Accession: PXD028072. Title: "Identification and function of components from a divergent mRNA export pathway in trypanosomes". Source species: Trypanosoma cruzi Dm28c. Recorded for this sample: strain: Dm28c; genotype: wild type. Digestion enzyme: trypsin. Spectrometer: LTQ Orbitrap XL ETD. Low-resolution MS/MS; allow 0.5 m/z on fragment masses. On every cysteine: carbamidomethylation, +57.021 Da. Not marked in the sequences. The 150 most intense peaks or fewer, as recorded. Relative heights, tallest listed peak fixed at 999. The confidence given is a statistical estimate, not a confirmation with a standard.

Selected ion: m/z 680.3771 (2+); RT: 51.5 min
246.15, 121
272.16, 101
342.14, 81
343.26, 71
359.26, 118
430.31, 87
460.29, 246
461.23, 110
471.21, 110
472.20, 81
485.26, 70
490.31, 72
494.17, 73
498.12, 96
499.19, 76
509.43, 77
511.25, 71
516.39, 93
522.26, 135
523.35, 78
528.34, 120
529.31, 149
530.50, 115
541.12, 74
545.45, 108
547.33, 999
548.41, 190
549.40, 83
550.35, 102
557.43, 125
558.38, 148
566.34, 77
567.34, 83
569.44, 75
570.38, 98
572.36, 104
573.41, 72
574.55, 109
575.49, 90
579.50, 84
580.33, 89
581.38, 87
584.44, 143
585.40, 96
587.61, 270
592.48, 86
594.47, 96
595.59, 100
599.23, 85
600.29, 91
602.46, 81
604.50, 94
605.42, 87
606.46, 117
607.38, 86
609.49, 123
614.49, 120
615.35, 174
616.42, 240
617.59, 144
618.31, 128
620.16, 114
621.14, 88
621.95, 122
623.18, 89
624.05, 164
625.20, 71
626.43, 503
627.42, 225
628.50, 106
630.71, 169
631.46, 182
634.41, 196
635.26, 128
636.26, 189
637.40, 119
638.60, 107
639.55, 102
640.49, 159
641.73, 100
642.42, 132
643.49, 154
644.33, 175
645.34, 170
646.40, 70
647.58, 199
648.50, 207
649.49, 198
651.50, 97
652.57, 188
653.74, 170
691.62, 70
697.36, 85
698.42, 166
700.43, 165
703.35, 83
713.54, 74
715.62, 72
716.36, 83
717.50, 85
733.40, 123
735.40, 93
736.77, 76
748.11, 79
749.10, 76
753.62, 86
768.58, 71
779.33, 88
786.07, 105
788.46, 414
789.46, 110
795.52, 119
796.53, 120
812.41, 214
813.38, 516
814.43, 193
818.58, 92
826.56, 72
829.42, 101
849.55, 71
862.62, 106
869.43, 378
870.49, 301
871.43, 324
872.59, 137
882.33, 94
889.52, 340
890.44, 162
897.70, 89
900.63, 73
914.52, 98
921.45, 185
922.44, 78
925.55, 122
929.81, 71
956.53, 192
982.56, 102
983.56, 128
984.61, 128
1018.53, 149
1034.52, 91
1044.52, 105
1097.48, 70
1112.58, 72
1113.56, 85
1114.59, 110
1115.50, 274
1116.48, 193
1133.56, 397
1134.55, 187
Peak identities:
  246.15 y(2)+
  359.26 y(3)+
  460.29 y(4)+
  547.33 y(5)+
  788.46 y(7)+
  889.52 y(8)+
  1018.53 y(9)+
  1133.56 y(10)+
  342.14 b(3)+
  471.21 b(4)+
  572.36 b(5)+
  700.43 b(6)+
  813.38 b(7)+
  1114.59 b(10)+
  529.31 y(5)-H2O+
  1097.48 b(10)-NH3+
  548.41 y(5)+ iso1
  789.46 y(7)+ iso1
  814.43 b(7)+ iso1
  890.44 y(8)+ iso1
  1134.55 y(10)+ iso1
Ranking:
- LLDETQISTLAR	0.99
Molecular formula: C58H102N16O21; Theoretical neutral mass: 1358.7405 Da; Precursor error: -0.7 ppm; Bond coverage: 9 of 11; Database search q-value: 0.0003; From protein: Heat shock protein (TCDM_03754, V5B2T8); Precursor neutral mass: 1358.740 Da